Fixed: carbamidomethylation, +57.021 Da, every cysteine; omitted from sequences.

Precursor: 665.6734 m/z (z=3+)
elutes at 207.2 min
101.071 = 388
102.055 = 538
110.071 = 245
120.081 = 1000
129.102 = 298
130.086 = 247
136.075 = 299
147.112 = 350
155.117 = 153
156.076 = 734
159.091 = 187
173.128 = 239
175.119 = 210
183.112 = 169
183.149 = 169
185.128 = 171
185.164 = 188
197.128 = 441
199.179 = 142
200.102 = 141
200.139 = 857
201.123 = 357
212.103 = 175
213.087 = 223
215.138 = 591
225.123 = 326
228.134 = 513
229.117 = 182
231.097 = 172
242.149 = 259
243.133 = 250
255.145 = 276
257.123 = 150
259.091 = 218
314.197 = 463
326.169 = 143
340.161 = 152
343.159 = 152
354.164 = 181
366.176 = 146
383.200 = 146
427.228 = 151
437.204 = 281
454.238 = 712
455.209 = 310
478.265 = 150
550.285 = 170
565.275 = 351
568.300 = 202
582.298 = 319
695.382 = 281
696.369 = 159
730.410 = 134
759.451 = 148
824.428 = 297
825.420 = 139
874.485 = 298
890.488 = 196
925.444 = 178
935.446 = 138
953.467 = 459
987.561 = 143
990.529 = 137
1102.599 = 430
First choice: ELETLQQTVEELQAQVH 0.99
Mods: none | Molecular formula: C85H139N23O32 | Calculated monoisotopic mass: 1993.9956 Da | Precursor mass error: +1.4 ppm | Share of listed intensity explained: 39% | Cleavages seen: 9 of 16 | Source protein: GRIP1-associated protein 1 (GRIPAP1, Q4V328) | Taxon: Homo sapiens | Neutral mass: 1993.998 Da | Order not fixed by the main ion series: E1-L2, E3-V9
Fragment annotation: 101.071 = Imm-Q, 102.055 = a1, 110.071 = Imm-H, 156.076 = y1, 215.138 = a2, 225.123 = b2-H2O, 243.133 = b2, 255.145 = y2, 354.164 = b3-H2O, 366.176 = y3-NH3, 383.200 = y3, 427.228 = int. QAQV, 454.238 = y4, 455.209 = b4-H2O, 565.275 = y5-NH3, 568.300 = b5-H2O, 582.298 = y5, 695.382 = y6, 824.428 = y7, 935.446 = y8-H2O, 953.467 = y8

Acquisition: Material from Homo sapiens was analysed. The sample: material: colorectal tissue, microdissected cells (FFPE); clinical group: adenoma. The technique used to fragment the peptides was HCD.